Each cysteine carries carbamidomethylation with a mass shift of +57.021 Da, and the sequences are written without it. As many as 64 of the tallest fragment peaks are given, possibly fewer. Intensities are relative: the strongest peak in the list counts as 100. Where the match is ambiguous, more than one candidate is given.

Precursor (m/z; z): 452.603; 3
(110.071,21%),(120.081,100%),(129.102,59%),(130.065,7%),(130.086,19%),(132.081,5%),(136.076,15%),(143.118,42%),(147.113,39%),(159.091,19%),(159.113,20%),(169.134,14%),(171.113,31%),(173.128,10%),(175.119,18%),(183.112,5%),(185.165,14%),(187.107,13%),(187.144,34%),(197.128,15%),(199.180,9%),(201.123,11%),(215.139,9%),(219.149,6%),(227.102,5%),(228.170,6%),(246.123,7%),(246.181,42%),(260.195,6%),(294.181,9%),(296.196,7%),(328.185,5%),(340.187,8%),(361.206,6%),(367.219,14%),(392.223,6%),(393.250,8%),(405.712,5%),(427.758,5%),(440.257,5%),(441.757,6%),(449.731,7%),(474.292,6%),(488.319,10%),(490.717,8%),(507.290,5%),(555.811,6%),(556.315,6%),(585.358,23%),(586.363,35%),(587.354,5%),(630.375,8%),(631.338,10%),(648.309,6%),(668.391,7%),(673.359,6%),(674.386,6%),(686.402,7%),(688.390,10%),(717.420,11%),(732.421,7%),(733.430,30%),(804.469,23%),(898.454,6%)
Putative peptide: PPVVFKDVIDVK - near certain
PTMs: none
Elemental formula: C65H106N14O17
Backbone bonds with an ion: 8 of 11
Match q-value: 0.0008
From protein: PPPDE domain-containing protein (PSYICH_LOCUS9879, A0A9P0GHG8)
Residues the ladder does not order: P1-V3, F5-K6
Annotated peaks: [(120.081, "immonium F"), (129.102, "y1-H2O"), (130.086, "y1-NH3"), (147.113, "y1"), (228.170, "y2-H2O"), (246.181, "y2"), (294.181, "b3"), (296.196, "int PVV"), (328.185, "int DVI"), (361.206, "y3"), (392.223, "b7++"), (393.250, "b4"), (441.757, "b8++"), (474.292, "y4"), (555.811, "b10++"), (556.315, "b10++ M+1"), (688.390, "y6")]

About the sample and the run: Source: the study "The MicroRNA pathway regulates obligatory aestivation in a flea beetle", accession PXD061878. Organism of origin: Psylliodes chrysocephalus. Enzyme: trypsin. Instrument = Q Exactive; fragmentation = HCD.